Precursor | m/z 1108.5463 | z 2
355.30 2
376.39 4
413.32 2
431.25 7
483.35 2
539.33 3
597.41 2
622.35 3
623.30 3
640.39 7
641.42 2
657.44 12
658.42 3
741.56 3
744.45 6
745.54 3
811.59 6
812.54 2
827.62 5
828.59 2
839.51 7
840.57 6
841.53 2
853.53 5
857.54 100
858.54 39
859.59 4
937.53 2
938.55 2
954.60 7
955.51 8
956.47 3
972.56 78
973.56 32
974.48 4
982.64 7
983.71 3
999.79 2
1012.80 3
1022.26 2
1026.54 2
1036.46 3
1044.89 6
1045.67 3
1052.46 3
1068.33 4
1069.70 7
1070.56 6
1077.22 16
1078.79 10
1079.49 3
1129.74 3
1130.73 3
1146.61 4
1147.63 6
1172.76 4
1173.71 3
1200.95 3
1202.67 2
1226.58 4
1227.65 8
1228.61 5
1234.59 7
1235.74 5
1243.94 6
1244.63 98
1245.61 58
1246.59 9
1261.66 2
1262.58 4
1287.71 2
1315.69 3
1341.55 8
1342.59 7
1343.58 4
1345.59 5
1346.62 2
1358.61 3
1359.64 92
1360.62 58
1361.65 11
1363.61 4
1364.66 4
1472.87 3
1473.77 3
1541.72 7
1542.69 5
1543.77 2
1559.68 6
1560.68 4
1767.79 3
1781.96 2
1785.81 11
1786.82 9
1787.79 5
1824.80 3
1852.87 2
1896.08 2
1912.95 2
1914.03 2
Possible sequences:
#1 (+304.21)-AYTGREFDDLSPEQQR (high)
Modified residues: an iTRAQ 8-plex tag on the N-terminus
Calculated mass: 2215.0812 Da
Share of listed intensity explained: 74%
Bonds covered: 10 of 15
Protein match: Sarcoplasmic/endoplasmic reticulum calcium ATPase 3 (Atp2a3, P18596)
Protein positions: 652-667
Observed mass: 2215.078 Da
Ion assignments:
mz,ion
376.39,b1
413.32,y3-H2O
431.25,y3
539.33,b2
622.35,b3-H2O
657.44,y5
658.42,y5 M+1
744.45,y6
745.54,y6 M+1
853.53,b5
857.54,y7
858.54,y7 M+1
955.51,y8-NH3
956.47,y8-NH3 M+1
972.56,y8
973.56,y8 M+1
982.64,b6
983.71,b6 M+1
1129.74,b7
1226.58,b8-H2O
1227.65,b8-NH3
1228.61,b8-NH3 M+1
1234.59,y10
1235.74,y10 M+1
1244.63,b8
1245.61,b8 M+1
1341.55,b9-H2O
1345.59,y11-H2O
1359.64,b9
1360.62,b9 M+1
1363.61,y11
1364.66,y11 M+1
1472.87,b10
1473.77,b10 M+1
1541.72,b11-H2O
1767.79,b13-H2O
1785.81,b13
1786.82,b13 M+1
1896.08,b14-H2O

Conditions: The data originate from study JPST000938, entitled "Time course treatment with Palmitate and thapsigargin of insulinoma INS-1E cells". Sample origin: Rattus rattus. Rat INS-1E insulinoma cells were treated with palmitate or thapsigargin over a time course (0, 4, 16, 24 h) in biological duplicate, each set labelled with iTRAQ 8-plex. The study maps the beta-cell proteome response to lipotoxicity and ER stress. Sample details: material: INS-1E insulinoma cells; strain: INS-1E. Digestion of the proteins employed trypsin. Mass spectrometer LTQ Orbitrap Velos, fragmentation CID. MS2 resolution: low (0.5 m/z tolerance).